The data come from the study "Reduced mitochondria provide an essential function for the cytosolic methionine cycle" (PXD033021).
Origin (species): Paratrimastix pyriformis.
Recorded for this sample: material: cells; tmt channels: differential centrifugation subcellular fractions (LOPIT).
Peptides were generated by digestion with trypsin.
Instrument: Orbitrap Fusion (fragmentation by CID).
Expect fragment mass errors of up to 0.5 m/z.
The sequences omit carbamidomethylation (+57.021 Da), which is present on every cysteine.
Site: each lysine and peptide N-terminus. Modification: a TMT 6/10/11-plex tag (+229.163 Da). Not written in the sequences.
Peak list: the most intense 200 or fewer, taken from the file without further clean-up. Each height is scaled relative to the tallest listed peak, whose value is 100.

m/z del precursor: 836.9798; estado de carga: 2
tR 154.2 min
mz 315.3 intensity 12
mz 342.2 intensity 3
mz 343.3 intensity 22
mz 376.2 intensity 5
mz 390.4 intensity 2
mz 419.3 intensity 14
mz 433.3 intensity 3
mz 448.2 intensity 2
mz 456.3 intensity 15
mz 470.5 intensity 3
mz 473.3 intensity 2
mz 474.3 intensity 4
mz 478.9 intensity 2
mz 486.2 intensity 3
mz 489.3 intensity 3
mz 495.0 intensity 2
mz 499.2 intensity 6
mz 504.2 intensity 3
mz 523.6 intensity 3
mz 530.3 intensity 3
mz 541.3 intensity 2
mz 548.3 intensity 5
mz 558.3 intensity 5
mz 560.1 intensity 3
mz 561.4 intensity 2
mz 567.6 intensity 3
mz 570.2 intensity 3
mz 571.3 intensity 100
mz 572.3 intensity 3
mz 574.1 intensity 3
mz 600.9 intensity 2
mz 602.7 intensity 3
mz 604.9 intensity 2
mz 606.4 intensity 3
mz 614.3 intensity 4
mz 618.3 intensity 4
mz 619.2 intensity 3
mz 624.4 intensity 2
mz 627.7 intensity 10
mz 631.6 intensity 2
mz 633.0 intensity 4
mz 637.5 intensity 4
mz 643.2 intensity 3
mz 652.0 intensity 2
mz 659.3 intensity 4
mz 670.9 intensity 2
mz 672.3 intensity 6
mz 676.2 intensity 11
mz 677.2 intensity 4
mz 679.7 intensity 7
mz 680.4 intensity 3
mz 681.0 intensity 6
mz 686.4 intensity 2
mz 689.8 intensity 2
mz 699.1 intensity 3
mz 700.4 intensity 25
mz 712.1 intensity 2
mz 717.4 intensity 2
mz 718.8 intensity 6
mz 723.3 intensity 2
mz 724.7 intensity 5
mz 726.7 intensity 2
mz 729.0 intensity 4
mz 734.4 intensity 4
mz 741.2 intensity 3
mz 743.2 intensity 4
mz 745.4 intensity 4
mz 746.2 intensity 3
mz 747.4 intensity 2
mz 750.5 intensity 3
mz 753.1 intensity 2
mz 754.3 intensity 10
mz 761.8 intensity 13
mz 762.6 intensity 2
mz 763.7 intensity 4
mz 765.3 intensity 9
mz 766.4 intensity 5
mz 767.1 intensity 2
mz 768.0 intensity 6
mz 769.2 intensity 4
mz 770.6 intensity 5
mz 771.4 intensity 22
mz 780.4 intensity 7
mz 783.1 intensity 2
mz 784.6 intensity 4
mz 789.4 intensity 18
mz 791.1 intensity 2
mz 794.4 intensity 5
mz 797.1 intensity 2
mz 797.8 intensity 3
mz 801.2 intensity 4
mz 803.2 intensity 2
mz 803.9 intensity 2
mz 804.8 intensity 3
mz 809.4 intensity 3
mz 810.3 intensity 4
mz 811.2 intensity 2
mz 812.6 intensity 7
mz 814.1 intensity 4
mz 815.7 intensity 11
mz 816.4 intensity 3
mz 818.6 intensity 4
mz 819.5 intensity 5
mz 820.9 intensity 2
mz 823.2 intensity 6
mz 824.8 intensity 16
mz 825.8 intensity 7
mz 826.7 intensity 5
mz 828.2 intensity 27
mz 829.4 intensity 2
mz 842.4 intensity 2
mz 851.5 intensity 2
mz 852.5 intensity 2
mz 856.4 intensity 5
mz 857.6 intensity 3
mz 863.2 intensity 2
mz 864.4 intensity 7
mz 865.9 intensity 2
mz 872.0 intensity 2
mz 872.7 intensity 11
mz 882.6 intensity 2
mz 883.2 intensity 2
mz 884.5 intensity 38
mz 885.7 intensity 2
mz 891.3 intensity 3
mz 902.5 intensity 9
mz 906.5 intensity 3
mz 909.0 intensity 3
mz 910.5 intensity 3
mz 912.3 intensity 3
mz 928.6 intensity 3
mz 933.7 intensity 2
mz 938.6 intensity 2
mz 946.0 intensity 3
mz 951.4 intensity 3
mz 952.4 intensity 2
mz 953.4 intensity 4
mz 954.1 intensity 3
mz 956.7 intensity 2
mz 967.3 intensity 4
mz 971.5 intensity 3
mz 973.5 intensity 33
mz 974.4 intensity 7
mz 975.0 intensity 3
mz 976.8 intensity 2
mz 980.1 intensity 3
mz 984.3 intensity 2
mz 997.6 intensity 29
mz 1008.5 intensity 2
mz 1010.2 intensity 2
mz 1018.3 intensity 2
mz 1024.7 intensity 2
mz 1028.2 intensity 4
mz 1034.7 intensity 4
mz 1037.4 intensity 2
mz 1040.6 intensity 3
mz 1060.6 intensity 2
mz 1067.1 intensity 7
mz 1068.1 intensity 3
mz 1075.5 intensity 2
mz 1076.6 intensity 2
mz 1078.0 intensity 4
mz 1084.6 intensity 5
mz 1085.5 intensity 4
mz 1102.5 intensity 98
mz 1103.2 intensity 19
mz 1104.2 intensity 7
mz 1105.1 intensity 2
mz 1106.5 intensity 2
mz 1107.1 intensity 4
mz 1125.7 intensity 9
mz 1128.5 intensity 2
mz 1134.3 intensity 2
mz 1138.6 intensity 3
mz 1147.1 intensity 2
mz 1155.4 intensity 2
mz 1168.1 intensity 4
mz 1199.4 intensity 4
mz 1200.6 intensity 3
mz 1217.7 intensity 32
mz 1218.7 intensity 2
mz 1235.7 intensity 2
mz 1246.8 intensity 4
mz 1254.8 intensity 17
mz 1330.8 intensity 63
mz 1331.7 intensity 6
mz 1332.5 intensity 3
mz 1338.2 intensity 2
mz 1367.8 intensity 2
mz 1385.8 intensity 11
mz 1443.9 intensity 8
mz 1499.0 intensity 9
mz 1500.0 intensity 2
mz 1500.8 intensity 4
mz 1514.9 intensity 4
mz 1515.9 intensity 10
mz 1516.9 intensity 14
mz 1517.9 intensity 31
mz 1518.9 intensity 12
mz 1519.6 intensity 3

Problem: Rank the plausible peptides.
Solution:
1. ILDEALLQEMLR 0.99

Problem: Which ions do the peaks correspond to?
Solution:
- a1, 315.3
- b1, 343.3
- y3, 419.3
- b2, 456.3
- y4-H2O, 530.3
- y4, 548.3
- b3, 571.3
- b3 M+1, 572.3
- y5-NH3, 659.3
- b4, 700.4
- b5, 771.4
- y6, 789.4
- p-H2O++, 828.2
- b6, 884.5
- b6 M+1, 885.7
- y7, 902.5
- y8, 973.5
- y8 M+1, 974.4
- b7, 997.6
- y9-H2O, 1084.6
- y9, 1102.5
- b8, 1125.7
- y10, 1217.7
- y10 M+1, 1218.7
- b9, 1254.8
- y11, 1330.8
- y11 M+1, 1331.7
- b10-H2O, 1367.8
- b10, 1385.8

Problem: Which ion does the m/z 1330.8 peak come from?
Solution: Peak at m/z 1330.8, assigned y11: the last 11 residues (LDEALLQEMLR), charge 1+.